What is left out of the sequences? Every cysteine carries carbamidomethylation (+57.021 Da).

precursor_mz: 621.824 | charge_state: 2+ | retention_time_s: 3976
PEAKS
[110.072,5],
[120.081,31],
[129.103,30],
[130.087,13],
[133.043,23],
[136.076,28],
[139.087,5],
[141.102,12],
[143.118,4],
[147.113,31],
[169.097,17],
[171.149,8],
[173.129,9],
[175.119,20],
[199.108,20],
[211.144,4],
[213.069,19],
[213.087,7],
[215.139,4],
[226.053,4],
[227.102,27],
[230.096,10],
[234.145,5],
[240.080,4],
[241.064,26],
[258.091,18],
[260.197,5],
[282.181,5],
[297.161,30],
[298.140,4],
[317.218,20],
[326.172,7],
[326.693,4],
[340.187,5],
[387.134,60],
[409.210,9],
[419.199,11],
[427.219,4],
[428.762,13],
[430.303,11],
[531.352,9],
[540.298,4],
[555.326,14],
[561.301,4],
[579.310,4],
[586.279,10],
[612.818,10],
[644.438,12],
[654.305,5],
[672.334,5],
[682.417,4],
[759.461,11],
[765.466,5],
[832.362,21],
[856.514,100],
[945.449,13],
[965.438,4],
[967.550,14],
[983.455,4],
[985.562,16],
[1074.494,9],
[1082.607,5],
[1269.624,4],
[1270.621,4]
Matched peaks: 856.514 (y8) | 387.134 (b3) | 147.113 (y1) | 129.103 (y1-H2O) | 227.102 (int. PE) | 133.043 (a1) | 199.108 (int. PE-CO) | 317.218 (y3) | 258.091 (b2) | 985.562 (y9) | 967.550 (y9-H2O) | 130.087 (y1-NH3) | 428.762 (y8(2+)) | 644.438 (y6) | 430.303 (y4) | 759.461 (y7) | 612.818 (precursor-H2O(2+)) | 230.096 (a2) | 531.352 (y5) | 326.172 (int. PDL) | 213.087 (int. PD) | 1082.607 (y10) | 260.197 (y2) | 983.455 (b9) | 215.139 (int. LT) | 965.438 (b9-H2O) | 427.219 (int. PDLT) | 240.080 (b2-H2O)
Leading candidate: CPEPDLTLGLK
Estimated confidence: 99%
Alternatives: none
Mods: only the fixed ones
Chemical formula: C54H91N13O18S
Monoisotopic mass: 1241.6326 Da
Intensity explained: 57%
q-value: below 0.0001
Protein match: Flavanone 3-dioxygenase (F3H, A0A3Q7F6V7)
Residues: 205-215
Organism: Solanum lycopersicum
Observed mass: 1241.633 Da
Order not fixed by the main ion series: none

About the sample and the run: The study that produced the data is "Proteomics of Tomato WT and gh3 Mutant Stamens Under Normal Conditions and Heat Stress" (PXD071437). Organism: Solanum lycopersicum. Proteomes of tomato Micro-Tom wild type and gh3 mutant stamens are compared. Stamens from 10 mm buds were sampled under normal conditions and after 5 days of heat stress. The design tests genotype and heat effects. Sample conditions: strain: Micro-Tom; material: stamens from 10 mm floral buds. Digestion of the proteins employed trypsin. The peptides were measured on Q Exactive.